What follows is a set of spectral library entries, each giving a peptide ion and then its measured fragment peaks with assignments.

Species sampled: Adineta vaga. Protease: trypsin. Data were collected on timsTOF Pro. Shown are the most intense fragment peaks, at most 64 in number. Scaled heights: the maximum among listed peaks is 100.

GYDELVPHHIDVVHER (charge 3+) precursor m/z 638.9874
[
193.096 [4] "a2"
235.120 [4] "PH internal"
245.078 [8] "DE internal"
275.124 [7] "HH internal"
304.157 [4]
310.105 [4]
336.117 [14] "b3"
358.163 [16] "DEL internal"
375.203 [3]
397.173 [5]
402.130 [4]
434.235 [8] "y7++"
441.219 [6] "y3"
447.152 [4] "b4-H2O"
465.167 [13] "b4"
502.769 [11] "y8++"
503.270 [16]
515.168 [3]
538.732 [3]
540.290 [7] "y4"
550.257 [5]
553.623 [3]
562.296 [6] "y9-H2O++"
563.992 [3]
564.229 [6]
571.298 [28] "y9++"
576.288 [8]
577.290 [9]
578.246 [14] "b5"
584.333 [4]
586.259 [4]
597.304 [5]
609.740 [4]
610.818 [6] "y10-H2O++"
611.821 [6]
612.305 [5]
619.824 [100] "y10++"
631.317 [3]
633.647 [4]
640.675 [5]
640.770 [4]
641.003 [7]
669.359 [39] "y11++"
678.319 [4]
691.346 [5]
710.421 [4]
725.900 [29] "y12++"
744.932 [3]
754.385 [16] "y6"
755.355 [3]
781.915 [6] "y13-NH3++"
790.422 [16] "y13++"
790.939 [4]
809.881 [4]
835.368 [5]
838.938 [4] "y14-H2O++"
847.935 [40] "y14++"
848.434 [48] "y14++ 13C"
867.474 [22] "y7"
941.493 [3]
1004.525 [24] "y8"
1141.572 [6]
1238.629 [5] "y10"
1239.633 [9]
]
Posterior probability: 0.99

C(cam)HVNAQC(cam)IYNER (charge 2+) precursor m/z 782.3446
[
281.073 [21]
298.098 [68] "b2"
345.157 [10]
346.128 [10]
352.144 [11]
370.209 [12]
373.209 [15]
379.166 [13]
381.137 [11]
387.151 [10]
397.165 [48] "b3"
397.200 [10]
418.201 [23] "y3"
419.191 [14]
459.183 [10]
460.206 [10]
468.183 [15]
511.209 [24] "b4"
512.218 [24]
558.675 [11]
569.223 [12]
571.356 [89]
581.266 [49] "y4"
582.247 [21] "b5"
602.211 [20]
621.301 [15]
684.734 [29]
689.782 [10]
694.354 [11] "y5"
695.334 [10]
702.329 [39] "y11++"
707.818 [16]
710.243 [15]
710.305 [26] "b6"
718.313 [11]
720.223 [13]
721.713 [20]
730.242 [36]
730.718 [24]
730.748 [42]
731.233 [17]
734.328 [13]
736.839 [12]
764.830 [15]
772.892 [12]
773.334 [23] "parent-H2O++"
773.392 [33]
773.830 [100] "parent-NH3++"
784.384 [10]
784.812 [13]
792.382 [13]
854.388 [21] "y6"
977.441 [17]
982.445 [62] "y7"
983.423 [15] "b8"
985.431 [18]
991.457 [21]
992.452 [54]
993.468 [13]
1054.475 [16]
1054.507 [13]
1116.330 [16]
1167.522 [61] "y9"
1266.589 [44] "y10"
]
Posterior probability: 0.99

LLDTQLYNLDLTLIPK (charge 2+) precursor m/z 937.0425
[
244.165 [22] "y2"
300.115 [9]
342.206 [14] "b3"
343.202 [15]
345.141 [20] "DTQ internal"
357.251 [20] "y3"
415.130 [12]
440.215 [24]
443.250 [36] "b4"
443.271 [12]
458.225 [65] "LDTQ internal"
460.275 [13]
470.335 [26] "y4"
478.270 [11]
484.199 [10]
508.275 [10]
527.290 [9]
536.273 [8]
543.312 [9] "a5"
553.299 [22] "b5-H2O"
556.337 [15]
571.313 [98] "b5"
571.383 [29] "y5"
573.363 [11]
617.264 [9]
617.362 [11]
621.296 [11]
621.365 [9]
639.375 [29]
656.401 [16] "a6"
667.386 [15]
684.395 [99] "b6"
684.469 [9] "y6"
685.388 [28]
685.467 [10]
693.844 [11]
693.873 [14]
702.363 [10]
702.877 [11]
720.358 [20]
729.437 [14]
732.396 [17]
734.376 [10]
766.937 [16]
783.467 [13]
799.494 [72] "y7"
806.454 [10]
814.950 [14] "y14-H2O++"
815.426 [12]
816.414 [19]
833.443 [20]
847.451 [21] "b7"
912.577 [32] "y8"
929.527 [24]
946.525 [35]
961.500 [8] "b8"
962.500 [11]
1026.621 [70] "y9"
1057.560 [8] "b9-NH3"
1189.682 [100] "y10"
1200.647 [9]
1229.590 [8]
1302.761 [22] "y11"
1303.775 [24] "y11 13C"
]
Posterior probability: 0.99

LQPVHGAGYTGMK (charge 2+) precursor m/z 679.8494
[
242.147 [7] "b2"
242.158 [3]
322.147 [3]
334.186 [6] "PVH internal"
335.176 [5] "y3"
339.202 [8] "b3"
411.286 [3]
438.275 [3] "b4"
439.274 [3]
445.217 [3]
461.217 [30] "y9++"
510.755 [9] "y10++"
511.192 [3]
515.744 [7]
550.286 [9]
559.279 [100] "y11++"
561.299 [4]
573.284 [4]
575.336 [13] "b5"
576.330 [3]
587.253 [3]
599.290 [5] "y5"
605.788 [5]
608.307 [3]
613.271 [3]
614.279 [3]
614.308 [9] "y12-H2O++"
614.799 [12] "y12-NH3++"
615.292 [7]
620.251 [4]
623.805 [6]
635.242 [3]
648.366 [4]
654.338 [3]
656.309 [10] "y6"
659.312 [3]
661.339 [3]
662.331 [4]
662.833 [5]
671.333 [4] "parent-NH3++"
671.853 [3]
672.384 [3]
681.839 [3]
681.902 [27]
682.341 [8]
727.344 [12] "y7"
747.336 [3]
757.314 [3]
784.368 [49] "y8"
800.384 [3]
840.406 [3]
841.405 [3]
885.371 [3]
893.430 [3]
915.419 [3]
921.423 [24] "y9"
922.432 [27] "y9 13C"
923.455 [5] "b9"
971.443 [3]
973.442 [4]
1020.494 [11] "y10"
1081.528 [6] "b11"
1099.542 [3] "y11-H2O"
1117.544 [52] "y11"
]
Posterior probability: 0.99